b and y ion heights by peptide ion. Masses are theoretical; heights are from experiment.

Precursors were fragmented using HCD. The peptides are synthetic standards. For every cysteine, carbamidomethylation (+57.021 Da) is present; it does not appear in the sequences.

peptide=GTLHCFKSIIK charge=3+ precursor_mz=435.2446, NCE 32
147.113; 93 (y1)
159.076; 26 (b2)
187.144; 29 (y3 2+)
260.197; 39 (y2)
373.281; 6 (y3)
409.219; 6 (b4)
422.710; 4 (b7 2+)
448.257; 14 (y7 2+)
460.313; 33 (y4)
466.226; 20 (b8 2+)
516.787; 100 (y8 2+)
522.768; 11 (b9 2+)
569.250; 11 (b5)
573.329; 28 (y9 2+)
588.408; 11 (y5)
716.318; 12 (b6)
735.476; 15 (y6)
844.413; 5 (b7)
895.507; 39 (y7)

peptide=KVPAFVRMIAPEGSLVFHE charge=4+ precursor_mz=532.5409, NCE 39
148.060; 21 (y1)
228.171; 21 (b2)
266.838; 2 (b7 3+)
285.119; 100 (y2)
322.674; 1 (y5 2+)
325.223; 1 (b3)
366.190; 3 (y6 2+)
396.261; 2 (b4)
399.753; 4 (b7 2+)
432.188; 49 (y3)
465.273; 5 (b8 2+)
507.748; 2 (y9 2+)
521.815; 12 (b9 2+)
531.256; 37 (y4)
543.329; 16 (b5)
557.334; 41 (b10 2+)
644.340; 12 (y5)
670.381; 3 (b12 2+)
731.372; 5 (y6)
788.394; 14 (y7)
917.436; 2 (y8)

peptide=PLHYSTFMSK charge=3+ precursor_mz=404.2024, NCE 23
147.113; 33 (y1)
174.605; 11 (b3 2+)
183.096; 3 (y3 2+)
234.145; 51 (y2)
256.137; 27 (b4 2+)
256.630; 30 (y4 2+)
299.653; 99 (b5 2+)
307.154; 14 (y5 2+)
348.203; 83 (b3)
350.177; 16 (b6 2+)
350.670; 12 (y6 2+)
365.185; 80 (y3)
423.711; 6 (b7 2+)
432.202; 14 (y7 2+)
489.231; 5 (b8 2+)
500.731; 24 (y8 2+)
511.266; 20 (b4)
512.254; 100 (y4)
532.747; 3 (b9 2+)
557.273; 50 (y9 2+)
598.298; 17 (b5)
613.301; 96 (y5)
699.346; 23 (b6)
700.333; 67 (y6)
846.414; 27 (b7)
863.397; 16 (y7)
977.455; 5 (b8)

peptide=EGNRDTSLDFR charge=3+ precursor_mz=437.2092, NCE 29
175.119; 10 (y1)
187.071; 1 (b2)
219.111; 1 (y3 2+)
275.653; 2 (y4 2+)
322.187; 100 (y2)
437.207; 62 (b8 2+)
437.214; 62 (y3)
505.257; 1 (y8 2+)
550.298; 23 (y4)
562.278; 2 (y9 2+)
572.242; 2 (b5)
590.789; 7 (y10 2+)
673.290; 2 (b6)
738.378; 2 (y6)
760.322; 4 (b7)
853.405; 1 (y7)